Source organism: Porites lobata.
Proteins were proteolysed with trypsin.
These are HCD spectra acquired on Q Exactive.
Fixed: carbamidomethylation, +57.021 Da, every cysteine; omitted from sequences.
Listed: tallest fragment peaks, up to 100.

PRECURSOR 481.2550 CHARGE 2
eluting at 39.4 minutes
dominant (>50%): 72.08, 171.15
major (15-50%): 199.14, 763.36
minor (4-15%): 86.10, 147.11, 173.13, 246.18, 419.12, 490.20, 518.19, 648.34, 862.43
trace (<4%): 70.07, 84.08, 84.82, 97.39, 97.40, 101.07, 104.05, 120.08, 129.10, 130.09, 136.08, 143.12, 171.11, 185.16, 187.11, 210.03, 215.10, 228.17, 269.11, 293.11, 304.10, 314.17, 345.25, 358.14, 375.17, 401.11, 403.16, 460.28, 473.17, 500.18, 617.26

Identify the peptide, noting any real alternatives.
* VVDGMDVVK | 99%

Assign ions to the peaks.
147.11  y_1
246.18  y_2
345.25  y_3
460.28  y_4
648.34  y_6
763.36  y_7
862.43  y_8
199.14  b_2
314.17  b_3
617.26  b_6
129.10  y_1-H2O
130.09  y_1-NH3
228.17  y_2-H2O
171.15  a_2
187.11  internal VD-CO
215.10  internal VD
304.10  internal DGM
403.16  internal VDGM
419.12  internal DGMD
72.08  Imm-V
84.08  Imm-K-NH3
104.05  Imm-M

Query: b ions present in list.
b2, b3 and b6.

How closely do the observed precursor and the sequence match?
The m/z should be 481.2548 in theory, so the error is +0.4 ppm.